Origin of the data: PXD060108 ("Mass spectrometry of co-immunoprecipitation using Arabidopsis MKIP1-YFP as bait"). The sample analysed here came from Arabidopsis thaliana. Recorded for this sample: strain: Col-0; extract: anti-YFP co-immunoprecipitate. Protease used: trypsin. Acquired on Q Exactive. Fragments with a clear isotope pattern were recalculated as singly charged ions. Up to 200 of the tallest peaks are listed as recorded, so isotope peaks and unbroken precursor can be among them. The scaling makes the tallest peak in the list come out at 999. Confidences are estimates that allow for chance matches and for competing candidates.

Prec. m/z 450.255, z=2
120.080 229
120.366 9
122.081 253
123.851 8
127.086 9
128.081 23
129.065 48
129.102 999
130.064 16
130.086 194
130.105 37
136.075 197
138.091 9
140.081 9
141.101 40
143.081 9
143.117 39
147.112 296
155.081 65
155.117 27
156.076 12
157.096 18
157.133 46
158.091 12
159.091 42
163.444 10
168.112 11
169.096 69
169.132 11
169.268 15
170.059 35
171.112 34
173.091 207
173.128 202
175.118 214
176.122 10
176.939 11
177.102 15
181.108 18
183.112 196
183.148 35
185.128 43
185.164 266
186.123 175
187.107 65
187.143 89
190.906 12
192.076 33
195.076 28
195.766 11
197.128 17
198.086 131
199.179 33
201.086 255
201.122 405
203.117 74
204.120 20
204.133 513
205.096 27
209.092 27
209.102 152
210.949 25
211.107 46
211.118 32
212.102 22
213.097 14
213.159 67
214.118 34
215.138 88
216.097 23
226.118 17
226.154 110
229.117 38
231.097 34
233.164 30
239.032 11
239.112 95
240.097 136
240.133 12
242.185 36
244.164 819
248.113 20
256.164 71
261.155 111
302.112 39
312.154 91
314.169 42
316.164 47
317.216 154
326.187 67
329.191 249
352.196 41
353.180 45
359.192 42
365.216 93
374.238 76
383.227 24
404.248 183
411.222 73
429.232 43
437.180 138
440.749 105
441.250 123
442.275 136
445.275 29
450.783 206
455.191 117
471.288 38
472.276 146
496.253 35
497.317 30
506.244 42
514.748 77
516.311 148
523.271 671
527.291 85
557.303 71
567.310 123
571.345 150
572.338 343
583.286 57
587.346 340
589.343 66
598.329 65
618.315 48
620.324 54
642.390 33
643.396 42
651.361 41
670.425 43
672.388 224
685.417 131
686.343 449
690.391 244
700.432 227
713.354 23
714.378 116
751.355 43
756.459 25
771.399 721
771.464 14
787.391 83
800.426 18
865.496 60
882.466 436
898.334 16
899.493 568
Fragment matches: 120.080 [imm. F]; 129.102 [y1-H2O]; 130.086 [y1-NH3]; 130.105 [y1-H2O isotope]; 136.075 [imm. Y]; 147.112 [y1]; 168.112 [b2-H2O]; 169.096 [b2-NH3]; 186.123 [b2]; 187.107 [y2-NH3]; 204.133 [y2]; 316.164 [b3-NH3]; 317.216 [y3]; 404.248 [y4]; 441.250 [precursor-H2O++]; 455.191 [internal GFYS]; 496.253 [b4]; 567.310 [y5]; 583.286 [b5]; 714.378 [y6]; 771.399 [y7]; 899.493 [precursor]
First choice: KGFYSIGK
Confidence in the match: 99%
Theoretical neutral mass: 898.4913 Da
Matched intensity: 31%